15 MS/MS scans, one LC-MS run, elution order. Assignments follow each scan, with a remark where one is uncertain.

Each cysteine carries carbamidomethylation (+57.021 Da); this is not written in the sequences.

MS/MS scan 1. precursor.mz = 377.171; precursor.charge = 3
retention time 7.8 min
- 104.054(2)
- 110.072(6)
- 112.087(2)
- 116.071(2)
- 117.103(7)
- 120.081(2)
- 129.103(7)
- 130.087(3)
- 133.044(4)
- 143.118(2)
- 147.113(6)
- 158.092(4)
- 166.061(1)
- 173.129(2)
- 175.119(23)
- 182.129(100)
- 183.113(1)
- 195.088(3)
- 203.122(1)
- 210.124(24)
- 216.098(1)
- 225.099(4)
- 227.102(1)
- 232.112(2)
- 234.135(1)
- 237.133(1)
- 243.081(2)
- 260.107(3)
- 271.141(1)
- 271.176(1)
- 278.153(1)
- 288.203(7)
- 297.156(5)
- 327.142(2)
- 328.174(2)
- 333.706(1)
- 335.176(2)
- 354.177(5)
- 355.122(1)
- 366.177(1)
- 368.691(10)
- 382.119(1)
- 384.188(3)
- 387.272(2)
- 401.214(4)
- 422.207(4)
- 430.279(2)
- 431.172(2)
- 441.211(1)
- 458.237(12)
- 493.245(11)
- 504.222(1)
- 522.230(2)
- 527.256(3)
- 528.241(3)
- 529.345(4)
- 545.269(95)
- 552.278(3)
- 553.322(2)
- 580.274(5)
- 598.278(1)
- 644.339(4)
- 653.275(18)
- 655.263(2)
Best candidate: CGHCNNVIR (confidence 45%); something else (confidence 55%)
Interpreted peaks:
mz,ion
110.072,imm(H)
112.087,imm(R-NH3)
133.044,a1+
158.092,y1-NH3+
175.119,y1+
271.176,y2-NH3+
288.203,y2+
355.122,b3+
387.272,y3+

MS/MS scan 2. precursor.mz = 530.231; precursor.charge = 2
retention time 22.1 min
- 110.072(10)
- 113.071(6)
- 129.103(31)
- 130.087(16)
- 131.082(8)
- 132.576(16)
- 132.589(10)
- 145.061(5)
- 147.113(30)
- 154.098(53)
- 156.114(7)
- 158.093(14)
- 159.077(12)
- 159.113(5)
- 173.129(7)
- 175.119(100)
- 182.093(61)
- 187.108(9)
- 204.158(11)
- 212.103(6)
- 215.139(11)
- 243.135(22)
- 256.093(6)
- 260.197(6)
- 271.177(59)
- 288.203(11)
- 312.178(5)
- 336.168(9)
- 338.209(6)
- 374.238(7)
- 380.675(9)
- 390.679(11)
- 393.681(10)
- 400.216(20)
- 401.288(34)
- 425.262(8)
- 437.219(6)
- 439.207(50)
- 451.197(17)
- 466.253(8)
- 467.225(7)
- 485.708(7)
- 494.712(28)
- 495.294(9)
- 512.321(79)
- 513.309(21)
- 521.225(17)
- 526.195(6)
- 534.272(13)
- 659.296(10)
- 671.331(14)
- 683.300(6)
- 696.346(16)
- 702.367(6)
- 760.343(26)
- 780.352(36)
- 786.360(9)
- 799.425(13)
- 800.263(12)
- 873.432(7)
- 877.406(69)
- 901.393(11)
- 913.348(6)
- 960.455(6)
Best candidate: ASDDHCNLK (confidence 99%)
Interpreted peaks:
mz,ion
110.072,imm(H)
129.103,y1-H2O+
130.087,y1-NH3+
131.082,a2+
147.113,y1+
159.077,b2+
256.093,b3-H2O+
260.197,y2+
336.168,y5++
374.238,y3+
393.681,y6++
451.197,y7++
485.708,y8-H2O++
494.712,y8++
521.225,parent-H2O++
526.195,b5+
534.272,y4+
671.331,y5+
786.360,y6+
800.263,b7+
901.393,y7+
913.348,b8+

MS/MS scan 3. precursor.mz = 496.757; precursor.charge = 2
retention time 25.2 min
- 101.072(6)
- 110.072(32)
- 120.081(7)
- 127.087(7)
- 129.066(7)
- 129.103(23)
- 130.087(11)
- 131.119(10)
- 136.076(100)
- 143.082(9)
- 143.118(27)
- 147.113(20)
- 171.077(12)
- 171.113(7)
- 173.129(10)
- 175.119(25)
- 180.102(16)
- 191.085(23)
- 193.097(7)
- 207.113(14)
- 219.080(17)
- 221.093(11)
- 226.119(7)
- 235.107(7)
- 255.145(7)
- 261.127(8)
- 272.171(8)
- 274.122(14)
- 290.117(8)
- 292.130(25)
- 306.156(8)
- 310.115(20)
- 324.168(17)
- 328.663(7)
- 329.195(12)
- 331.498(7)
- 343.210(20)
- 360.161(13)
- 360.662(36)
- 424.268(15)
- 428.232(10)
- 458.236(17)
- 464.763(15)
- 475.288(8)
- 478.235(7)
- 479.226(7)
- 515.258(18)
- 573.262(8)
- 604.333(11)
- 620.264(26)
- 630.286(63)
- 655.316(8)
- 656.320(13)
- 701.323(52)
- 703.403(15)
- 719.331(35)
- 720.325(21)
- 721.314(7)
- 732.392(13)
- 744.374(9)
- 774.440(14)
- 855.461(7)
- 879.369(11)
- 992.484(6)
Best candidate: M(ox)AAVESQLK (confidence 80%); something else (confidence 20%)
Interpreted peaks:
mz,ion
101.072,imm(Q)
129.103,y1-H2O+
130.087,y1-NH3+
147.113,y1+
191.085,a2+
219.080,b2+
226.119,b3-CH4SO+
290.117,b3+
464.763,parent-CH4SO++
475.288,y4+
604.333,y5+
703.403,y6+
774.440,y7+

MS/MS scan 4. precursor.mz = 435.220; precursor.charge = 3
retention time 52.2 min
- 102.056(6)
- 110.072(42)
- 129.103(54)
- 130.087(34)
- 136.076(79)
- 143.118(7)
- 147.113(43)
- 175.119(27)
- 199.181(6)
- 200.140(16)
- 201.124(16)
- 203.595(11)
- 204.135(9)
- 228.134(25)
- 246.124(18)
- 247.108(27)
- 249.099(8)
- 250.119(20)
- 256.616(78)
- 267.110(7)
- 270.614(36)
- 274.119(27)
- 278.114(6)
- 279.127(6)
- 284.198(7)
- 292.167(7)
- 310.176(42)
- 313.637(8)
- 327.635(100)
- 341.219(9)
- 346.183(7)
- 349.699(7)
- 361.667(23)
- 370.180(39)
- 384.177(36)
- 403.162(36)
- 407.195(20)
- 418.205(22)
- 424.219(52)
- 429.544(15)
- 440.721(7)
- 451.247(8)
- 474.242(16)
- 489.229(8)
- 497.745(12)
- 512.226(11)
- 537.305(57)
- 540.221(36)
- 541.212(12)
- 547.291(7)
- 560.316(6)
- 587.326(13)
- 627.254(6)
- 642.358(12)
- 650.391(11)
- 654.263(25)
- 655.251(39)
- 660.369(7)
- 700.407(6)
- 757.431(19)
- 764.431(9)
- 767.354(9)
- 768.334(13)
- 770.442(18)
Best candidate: QYE(-h2o)HNIINYK (confidence 85%); something else (confidence 15%)
Interpreted peaks:
mz,ion
110.072,imm(H)
129.103,y1-H2O+
130.087,y1-NH3+
136.076,imm(Y)
147.113,y1+
200.140,int(NI-CO)
228.134,int(NI)
249.099,int(E(-h2o)H)
250.119,int(NY-CO)
270.614,b4++
274.119,b2-H2O+
278.114,int(NY)
292.167,y2-H2O+
310.176,y2+
327.635,b5++
341.219,int(NII)
384.177,b6++
403.162,b3+
407.195,y3-NH3+
424.219,y3+
429.544,parent-NH3+++
440.721,b7++
451.247,y7++
489.229,b8-NH3++
497.745,b8++
512.226,a4+
537.305,y4+
540.221,b4+
650.391,y5+
654.263,b5+
764.431,y6+
767.354,b6+

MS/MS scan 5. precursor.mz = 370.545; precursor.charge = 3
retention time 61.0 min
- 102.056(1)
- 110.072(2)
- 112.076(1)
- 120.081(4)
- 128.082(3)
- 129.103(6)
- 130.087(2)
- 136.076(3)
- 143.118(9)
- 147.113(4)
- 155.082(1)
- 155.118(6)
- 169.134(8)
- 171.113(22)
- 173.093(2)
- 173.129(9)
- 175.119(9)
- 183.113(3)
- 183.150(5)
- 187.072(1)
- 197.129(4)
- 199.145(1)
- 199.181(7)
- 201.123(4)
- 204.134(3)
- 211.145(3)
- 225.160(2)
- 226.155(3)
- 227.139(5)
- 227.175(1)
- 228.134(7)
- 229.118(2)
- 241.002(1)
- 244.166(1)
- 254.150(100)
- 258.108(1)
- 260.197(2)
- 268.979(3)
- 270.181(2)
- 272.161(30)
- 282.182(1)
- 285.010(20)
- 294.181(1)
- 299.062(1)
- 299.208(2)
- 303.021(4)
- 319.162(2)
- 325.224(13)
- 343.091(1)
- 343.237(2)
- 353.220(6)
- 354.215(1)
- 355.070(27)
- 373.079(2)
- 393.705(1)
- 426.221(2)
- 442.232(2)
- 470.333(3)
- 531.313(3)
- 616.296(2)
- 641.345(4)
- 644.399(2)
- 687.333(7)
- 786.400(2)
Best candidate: ILPVAW(kyn)HNR (confidence 40%); something else (confidence 60%)
Interpreted peaks:
mz,ion
110.072,imm(H)
175.119,y1+
199.181,a2+
227.175,b2+
393.705,y6++
426.221,y3+
442.232,y7++
616.296,y4+
687.333,y5+
786.400,y6+

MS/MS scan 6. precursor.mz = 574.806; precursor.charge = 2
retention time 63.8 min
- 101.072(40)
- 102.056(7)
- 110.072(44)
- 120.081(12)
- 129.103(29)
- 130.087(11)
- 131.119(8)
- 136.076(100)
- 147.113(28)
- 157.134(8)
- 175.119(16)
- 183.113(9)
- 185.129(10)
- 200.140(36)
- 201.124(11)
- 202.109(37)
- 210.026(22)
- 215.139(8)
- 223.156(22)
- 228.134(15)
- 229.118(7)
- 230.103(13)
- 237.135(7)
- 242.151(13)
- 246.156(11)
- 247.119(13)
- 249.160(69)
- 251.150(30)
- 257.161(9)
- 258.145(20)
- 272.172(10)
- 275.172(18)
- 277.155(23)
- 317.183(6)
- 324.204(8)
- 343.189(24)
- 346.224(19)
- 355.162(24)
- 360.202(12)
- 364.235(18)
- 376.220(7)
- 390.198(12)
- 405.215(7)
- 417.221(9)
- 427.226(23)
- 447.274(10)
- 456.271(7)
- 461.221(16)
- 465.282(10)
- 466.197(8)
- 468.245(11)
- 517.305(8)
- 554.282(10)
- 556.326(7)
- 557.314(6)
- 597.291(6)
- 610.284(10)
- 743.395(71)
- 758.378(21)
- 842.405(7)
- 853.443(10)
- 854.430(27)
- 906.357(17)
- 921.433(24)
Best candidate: YLQPEQIEK selected as M+1 (confidence 95%)
Interpreted peaks:
mz,ion
101.072,imm(Q)
102.056,imm(E)
129.103,y1-H2O+
130.087,y1-NH3+
136.076,imm(Y)
147.113,y1+
249.160,a2+
258.145,y2-H2O+
277.155,b2+
355.162,int(QPE)
405.215,b3+
427.226,y7-H2O++
468.245,int(LQPE)
597.291,int(PEQIE)
743.395,y6+
853.443,y7-H2O+

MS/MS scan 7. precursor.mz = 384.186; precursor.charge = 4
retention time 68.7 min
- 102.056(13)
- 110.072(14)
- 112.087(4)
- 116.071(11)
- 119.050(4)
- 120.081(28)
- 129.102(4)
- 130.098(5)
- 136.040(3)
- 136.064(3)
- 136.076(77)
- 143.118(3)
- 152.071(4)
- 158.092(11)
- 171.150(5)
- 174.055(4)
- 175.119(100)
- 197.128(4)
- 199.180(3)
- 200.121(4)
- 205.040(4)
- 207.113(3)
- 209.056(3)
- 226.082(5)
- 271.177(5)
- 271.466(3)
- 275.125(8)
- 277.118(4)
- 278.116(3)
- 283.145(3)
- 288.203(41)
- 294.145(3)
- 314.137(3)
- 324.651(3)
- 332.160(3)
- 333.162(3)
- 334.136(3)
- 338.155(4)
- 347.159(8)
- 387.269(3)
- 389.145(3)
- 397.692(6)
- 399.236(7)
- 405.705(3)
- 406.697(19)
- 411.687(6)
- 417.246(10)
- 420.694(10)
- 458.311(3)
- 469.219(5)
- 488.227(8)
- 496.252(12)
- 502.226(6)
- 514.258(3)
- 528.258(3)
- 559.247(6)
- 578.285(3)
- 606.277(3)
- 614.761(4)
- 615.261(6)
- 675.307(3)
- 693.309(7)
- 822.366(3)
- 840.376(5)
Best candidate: IW(diox)HHSFYNELR (confidence 85%); something else (confidence 15%)
Interpreted peaks:
mz,ion
102.056,imm(E)
110.072,imm(H)
112.087,imm(R-NH3)
120.081,imm(F)
136.076,imm(Y)
158.092,y1-NH3+
175.119,y1+
200.121,y3-H2O++
271.177,y2-NH3+
275.125,int(HH)
278.116,int(YN)
288.203,y2+
332.160,b2+
338.155,b5-H2O++
347.159,b5++
399.236,y3-H2O+
411.687,b6-H2O++
417.246,y3+
420.694,b6++
469.219,b3+
502.226,b7++
514.258,y4-NH3+
559.247,b8++
578.285,a4+
606.277,b4+
614.761,b9-H2O++
615.261,b9-H2O++ M+1
675.307,b5-H2O+
693.309,b5+
822.366,b6-H2O+
840.376,b6+

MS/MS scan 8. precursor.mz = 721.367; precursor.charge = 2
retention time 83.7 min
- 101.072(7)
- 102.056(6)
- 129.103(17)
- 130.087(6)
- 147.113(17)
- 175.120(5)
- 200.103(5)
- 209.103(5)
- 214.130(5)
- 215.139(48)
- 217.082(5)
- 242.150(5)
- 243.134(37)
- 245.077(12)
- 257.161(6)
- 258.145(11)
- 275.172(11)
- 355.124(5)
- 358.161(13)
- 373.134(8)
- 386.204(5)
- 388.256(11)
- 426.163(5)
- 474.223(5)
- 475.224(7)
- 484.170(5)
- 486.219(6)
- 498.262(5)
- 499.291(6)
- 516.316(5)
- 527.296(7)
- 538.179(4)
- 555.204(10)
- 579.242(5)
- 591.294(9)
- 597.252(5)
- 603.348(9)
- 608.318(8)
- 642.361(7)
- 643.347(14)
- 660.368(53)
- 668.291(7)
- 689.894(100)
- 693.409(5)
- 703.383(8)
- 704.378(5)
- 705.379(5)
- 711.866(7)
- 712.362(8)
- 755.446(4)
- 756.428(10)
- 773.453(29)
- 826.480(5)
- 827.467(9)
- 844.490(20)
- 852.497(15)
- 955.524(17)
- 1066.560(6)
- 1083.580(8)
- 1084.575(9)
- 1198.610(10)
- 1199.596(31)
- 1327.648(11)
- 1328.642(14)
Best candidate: IEDEQ(-nh3)ALGSQLQK (confidence 75%); something else (confidence 25%)
Interpreted peaks:
mz,ion
101.072,imm(Q)
102.056,imm(E)
129.103,y1-H2O+
130.087,y1-NH3+
147.113,y1+
215.139,a2+
217.082,int(ED-CO)
242.150,int(QL)
243.134,b2+
245.077,int(ED)
257.161,y2-H2O+
258.145,y2-NH3+
275.172,y2+
358.161,b3+
386.204,int(LGSQ)
388.256,y3+
499.291,y4-NH3+
516.316,y4+
591.294,y11-H2O++
603.348,y5+
642.361,y6-H2O+
643.347,y6-NH3+
660.368,y6+
712.362,parent-H2O++
755.446,y7-H2O+
756.428,y7-NH3+
773.453,y7+
826.480,y8-H2O+
827.467,y8-NH3+
844.490,y8+
955.524,y9+
1066.560,y10-H2O+
1084.575,y10+
1199.596,y11+
1328.642,y12+

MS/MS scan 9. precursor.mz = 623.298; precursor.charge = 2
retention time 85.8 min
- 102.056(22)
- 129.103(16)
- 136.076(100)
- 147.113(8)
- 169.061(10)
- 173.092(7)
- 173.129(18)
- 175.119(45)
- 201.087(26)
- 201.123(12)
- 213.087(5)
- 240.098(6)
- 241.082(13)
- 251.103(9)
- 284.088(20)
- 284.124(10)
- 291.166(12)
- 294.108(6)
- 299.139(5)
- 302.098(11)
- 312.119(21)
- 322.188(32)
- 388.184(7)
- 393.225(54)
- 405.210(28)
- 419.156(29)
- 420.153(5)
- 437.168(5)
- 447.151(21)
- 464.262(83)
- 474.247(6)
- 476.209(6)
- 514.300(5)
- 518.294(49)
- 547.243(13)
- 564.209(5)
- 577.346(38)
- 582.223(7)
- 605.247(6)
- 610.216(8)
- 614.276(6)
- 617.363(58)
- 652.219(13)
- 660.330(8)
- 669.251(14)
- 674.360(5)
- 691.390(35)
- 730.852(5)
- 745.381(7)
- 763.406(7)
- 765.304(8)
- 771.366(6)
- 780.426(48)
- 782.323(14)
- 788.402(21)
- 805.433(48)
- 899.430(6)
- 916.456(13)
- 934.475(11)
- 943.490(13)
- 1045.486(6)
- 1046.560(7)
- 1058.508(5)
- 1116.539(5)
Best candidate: EE(-h2o)AENNLAAFR (confidence 50%); E(-h2o)EAENNLAAFR (confidence 35%); something else (confidence 15%)
Same sequence; the site is what is uncertain.
Interpreted peaks for the leading candidate:
mz,ion
102.056,a1+
173.092,int(AE-CO)
175.119,y1+
201.087,int(AE)
213.087,a2+
241.082,b2+
284.124,a3+
294.108,b3-H2O+
312.119,b3+
322.188,y2+
393.225,y3+
464.262,y4+
577.346,y5+
652.219,b6-NH3+
669.251,b6+
674.360,y6-NH3+
691.390,y6+
765.304,b7-NH3+
788.402,y7-NH3+
805.433,y7+
916.456,y8-H2O+
934.475,y8+
1116.539,y10+

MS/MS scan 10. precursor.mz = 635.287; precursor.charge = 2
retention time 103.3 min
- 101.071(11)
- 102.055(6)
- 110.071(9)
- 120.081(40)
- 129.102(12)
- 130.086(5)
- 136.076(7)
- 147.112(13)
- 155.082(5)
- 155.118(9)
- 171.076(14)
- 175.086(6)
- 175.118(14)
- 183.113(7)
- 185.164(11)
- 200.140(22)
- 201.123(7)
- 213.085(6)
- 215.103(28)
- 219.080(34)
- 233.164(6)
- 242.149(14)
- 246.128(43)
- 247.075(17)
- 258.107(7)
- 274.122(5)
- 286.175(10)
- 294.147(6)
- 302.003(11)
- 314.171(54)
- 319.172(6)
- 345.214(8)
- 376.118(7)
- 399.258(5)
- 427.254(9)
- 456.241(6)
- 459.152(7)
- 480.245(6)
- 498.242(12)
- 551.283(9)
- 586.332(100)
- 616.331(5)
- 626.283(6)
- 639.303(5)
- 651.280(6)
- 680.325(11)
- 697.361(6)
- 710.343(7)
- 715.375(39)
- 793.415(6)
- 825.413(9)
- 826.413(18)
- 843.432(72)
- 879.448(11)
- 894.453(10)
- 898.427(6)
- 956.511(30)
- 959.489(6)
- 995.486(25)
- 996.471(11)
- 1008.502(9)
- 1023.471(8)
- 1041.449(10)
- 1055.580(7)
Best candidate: DMETIEASVM(ox)K (confidence 90%)
Interpreted peaks:
mz,ion
102.055,imm(E)
129.102,y1-H2O+
130.086,y1-NH3+
147.112,y1+
219.080,a2+
247.075,b2+
294.147,y2+
376.118,b3+
459.152,b4-H2O+
480.245,y4+
551.283,y5+
616.331,y6-CH4SO+
626.283,parent-H2O++
680.325,y6+
793.415,y7+
894.453,y8+

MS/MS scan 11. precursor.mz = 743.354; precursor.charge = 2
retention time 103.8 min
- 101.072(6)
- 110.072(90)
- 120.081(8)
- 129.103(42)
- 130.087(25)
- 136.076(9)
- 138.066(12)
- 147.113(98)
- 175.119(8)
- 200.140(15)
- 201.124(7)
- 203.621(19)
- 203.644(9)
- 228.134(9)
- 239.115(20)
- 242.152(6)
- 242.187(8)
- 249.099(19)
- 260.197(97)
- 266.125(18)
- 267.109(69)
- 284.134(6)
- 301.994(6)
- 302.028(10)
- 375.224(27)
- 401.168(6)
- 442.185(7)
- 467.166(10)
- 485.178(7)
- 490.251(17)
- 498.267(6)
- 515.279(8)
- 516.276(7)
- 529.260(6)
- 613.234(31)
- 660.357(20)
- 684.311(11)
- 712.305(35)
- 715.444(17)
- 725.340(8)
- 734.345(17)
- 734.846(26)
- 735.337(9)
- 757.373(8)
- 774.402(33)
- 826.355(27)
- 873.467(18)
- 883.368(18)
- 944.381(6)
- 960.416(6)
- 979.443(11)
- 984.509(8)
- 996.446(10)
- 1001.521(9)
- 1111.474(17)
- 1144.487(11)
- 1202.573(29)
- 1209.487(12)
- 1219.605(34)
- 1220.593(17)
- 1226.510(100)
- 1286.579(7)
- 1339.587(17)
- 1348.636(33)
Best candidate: HEW(diox)QVNGLDDIK (confidence 90%)
Interpreted peaks:
mz,ion
101.072,imm(Q)
110.072,imm(H)
129.103,y1-H2O+
130.087,y1-NH3+
147.113,y1+
200.140,int(QV-CO)
228.134,int(QV)
239.115,a2+
242.187,y2-H2O+
249.099,b2-H2O+
260.197,y2+
267.109,b2+
375.224,y3+
401.168,int(GLDD)
442.185,b7++
467.166,b3-H2O+
485.178,b3+
490.251,y4+
613.234,b4+
660.357,y6+
684.311,a5+
712.305,b5+
734.345,parent-H2O++
734.846,parent-NH3++
757.373,y7-NH3+
774.402,y7+
826.355,b6+
873.467,y8+
883.368,b7+
984.509,y9-NH3+
996.446,b8+
1001.521,y9+
1111.474,b9+
1202.573,y10-NH3+
1209.487,b10-NH3+
1219.605,y10+
1226.510,b10+
1339.587,b11+
1348.636,y11+

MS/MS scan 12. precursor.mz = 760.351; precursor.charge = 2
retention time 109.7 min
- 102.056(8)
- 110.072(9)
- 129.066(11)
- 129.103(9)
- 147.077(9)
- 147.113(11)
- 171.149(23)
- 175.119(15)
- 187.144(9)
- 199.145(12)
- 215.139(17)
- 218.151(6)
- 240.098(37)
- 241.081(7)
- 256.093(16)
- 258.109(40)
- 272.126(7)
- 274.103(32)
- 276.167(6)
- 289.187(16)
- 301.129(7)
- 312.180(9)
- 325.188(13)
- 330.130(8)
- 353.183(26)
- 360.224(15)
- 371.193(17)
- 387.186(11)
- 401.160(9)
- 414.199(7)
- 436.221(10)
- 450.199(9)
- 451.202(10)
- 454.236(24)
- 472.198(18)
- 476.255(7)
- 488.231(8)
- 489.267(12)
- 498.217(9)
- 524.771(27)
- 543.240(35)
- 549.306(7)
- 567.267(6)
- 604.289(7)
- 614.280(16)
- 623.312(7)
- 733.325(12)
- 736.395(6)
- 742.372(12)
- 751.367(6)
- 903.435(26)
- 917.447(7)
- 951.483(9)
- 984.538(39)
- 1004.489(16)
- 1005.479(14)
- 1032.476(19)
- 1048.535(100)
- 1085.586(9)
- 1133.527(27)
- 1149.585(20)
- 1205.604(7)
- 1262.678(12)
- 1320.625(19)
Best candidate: (fo)-STGLTEGLEYEHR (confidence 50%); S(fo)TGLTEGLEYEHR (confidence 25%); ST(fo)GLTEGLEYEHR (confidence 10%)
Same sequence; the site is what is uncertain.
Interpreted peaks for the leading candidate:
mz,ion
102.056,imm(E)
110.072,imm(H)
175.119,y1+
256.093,b3-H2O+
274.103,b3+
312.180,y2+
387.186,b4+
488.231,b5+
567.267,y9++
604.289,y4+
733.325,y5+
903.435,y7+
1032.476,y8+
1133.527,y9+

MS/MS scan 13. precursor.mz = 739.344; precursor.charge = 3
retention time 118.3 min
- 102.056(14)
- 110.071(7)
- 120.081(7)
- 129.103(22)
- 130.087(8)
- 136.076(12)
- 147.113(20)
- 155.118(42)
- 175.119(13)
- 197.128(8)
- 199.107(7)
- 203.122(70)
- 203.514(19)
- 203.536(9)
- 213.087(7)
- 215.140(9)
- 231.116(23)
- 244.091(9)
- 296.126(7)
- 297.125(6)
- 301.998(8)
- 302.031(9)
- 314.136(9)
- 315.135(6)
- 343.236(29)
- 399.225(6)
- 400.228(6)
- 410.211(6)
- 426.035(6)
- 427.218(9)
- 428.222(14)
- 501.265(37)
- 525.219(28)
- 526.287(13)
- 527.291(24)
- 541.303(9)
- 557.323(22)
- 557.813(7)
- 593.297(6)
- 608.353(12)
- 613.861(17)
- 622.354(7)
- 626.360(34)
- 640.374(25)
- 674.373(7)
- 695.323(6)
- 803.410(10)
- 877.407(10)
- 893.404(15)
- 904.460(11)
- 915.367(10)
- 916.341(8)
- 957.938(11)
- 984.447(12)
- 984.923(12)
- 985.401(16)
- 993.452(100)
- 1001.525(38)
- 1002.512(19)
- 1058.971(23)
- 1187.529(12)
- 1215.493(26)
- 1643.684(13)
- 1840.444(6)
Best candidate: VMAENEYGIGEPTETTEPVK, carrying a sodium ion in place of a proton (+21.982 Da) at an undetermined site (confidence 90%)
Interpreted peaks:
mz,ion
102.056,imm(E)
129.103,y1-H2O+
130.087,y1-NH3+
136.076,imm(Y)
147.113,y1+
197.128,int(PV)
199.107,int(PT)
203.122,a2+
231.116,b2+
244.091,int(EN)
343.236,y3+
427.218,int(TEPV)
501.265,y9++
674.373,y6+
803.410,y7+
893.404,y16++
904.460,y8+
957.938,y17++
984.447,y18-H2O++
984.923,y18-NH3++
993.452,y18++
1001.525,y9+
1058.971,y19++
1215.493,b11+
1643.684,b15+

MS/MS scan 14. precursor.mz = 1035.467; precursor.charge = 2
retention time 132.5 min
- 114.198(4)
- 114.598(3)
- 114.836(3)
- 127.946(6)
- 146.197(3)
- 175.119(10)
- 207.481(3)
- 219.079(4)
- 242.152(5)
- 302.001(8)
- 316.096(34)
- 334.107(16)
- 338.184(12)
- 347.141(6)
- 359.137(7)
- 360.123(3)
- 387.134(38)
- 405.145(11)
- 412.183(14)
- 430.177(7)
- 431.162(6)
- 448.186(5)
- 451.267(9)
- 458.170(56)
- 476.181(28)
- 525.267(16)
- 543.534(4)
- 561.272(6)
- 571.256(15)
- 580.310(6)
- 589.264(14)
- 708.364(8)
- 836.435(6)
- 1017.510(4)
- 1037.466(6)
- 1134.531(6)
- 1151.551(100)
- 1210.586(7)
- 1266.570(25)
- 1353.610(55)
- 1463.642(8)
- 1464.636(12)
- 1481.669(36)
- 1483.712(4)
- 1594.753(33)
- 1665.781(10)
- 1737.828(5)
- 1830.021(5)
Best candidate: EGM(ox)AALQSDPW(diox)QQELYR (confidence 90%)
Interpreted peaks:
mz,ion
175.119,y1+
219.079,int(M(ox)A)
242.152,int(LQ)
316.096,b3-H2O+
334.107,b3+
338.184,y2+
347.141,int(GM(ox)AA)
387.134,b4-H2O+
405.145,b4+
412.183,b5-CH4SO+
448.186,a5+
451.267,y3+
458.170,b5-H2O+
476.181,b5+
525.267,b6-CH4SO+
561.272,a6+
571.256,b6-H2O+
580.310,y4+
589.264,b6+
708.364,y5+
836.435,y6+
1037.466,y7-NH3+
1134.531,y8-NH3+
1151.551,y8+
1266.570,y9+
1353.610,y10+
1464.636,y11-NH3+
1481.669,y11+
1594.753,y12+
1665.781,y13+

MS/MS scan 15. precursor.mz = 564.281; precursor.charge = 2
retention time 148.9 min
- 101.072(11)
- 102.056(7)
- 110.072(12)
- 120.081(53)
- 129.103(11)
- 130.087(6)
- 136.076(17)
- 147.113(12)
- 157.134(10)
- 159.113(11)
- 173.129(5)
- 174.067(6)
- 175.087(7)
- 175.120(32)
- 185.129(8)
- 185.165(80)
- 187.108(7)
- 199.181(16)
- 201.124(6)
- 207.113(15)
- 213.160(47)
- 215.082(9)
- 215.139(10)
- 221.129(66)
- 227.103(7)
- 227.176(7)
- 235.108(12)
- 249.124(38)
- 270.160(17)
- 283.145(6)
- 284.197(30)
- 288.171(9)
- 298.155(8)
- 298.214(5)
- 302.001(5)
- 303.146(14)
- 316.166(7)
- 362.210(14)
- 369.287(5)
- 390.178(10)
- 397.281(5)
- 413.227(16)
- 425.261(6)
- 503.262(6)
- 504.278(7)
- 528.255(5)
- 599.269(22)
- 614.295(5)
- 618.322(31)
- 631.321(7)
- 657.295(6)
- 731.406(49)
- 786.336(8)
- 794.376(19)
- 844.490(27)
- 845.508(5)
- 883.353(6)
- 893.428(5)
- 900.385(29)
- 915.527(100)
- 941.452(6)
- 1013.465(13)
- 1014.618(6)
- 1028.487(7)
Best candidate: VSFYQLSHF (confidence 95%)
Interpreted peaks:
mz,ion
101.072,imm(Q)
110.072,imm(H)
120.081,imm(F)
136.076,imm(Y)
159.113,a2+
187.108,b2+
303.146,y2+
316.166,y5++
390.178,y3+
503.262,y4+
614.295,y5-NH3+
631.321,y5+
941.452,y7+
1028.487,y8+

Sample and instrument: Material from Homo sapiens was analysed. Left ventricular myocardial biopsies from patients with aortic valve stenosis, mitral valve regurgitation and healthy donor hearts were profiled by label-free proteomics to find disease- and sex-specific protein changes. Individual samples were measured on an Orbitrap Fusion, and a pooled reference peptide mix from all groups was measured on a Q Exactive HF-X. Conditions of this sample: run type: pooled QC; method: Q Exactive HF-X, label-free data-dependent acquisition, unfractionated. The digest was prepared with trypsin. The fragments were produced by HCD.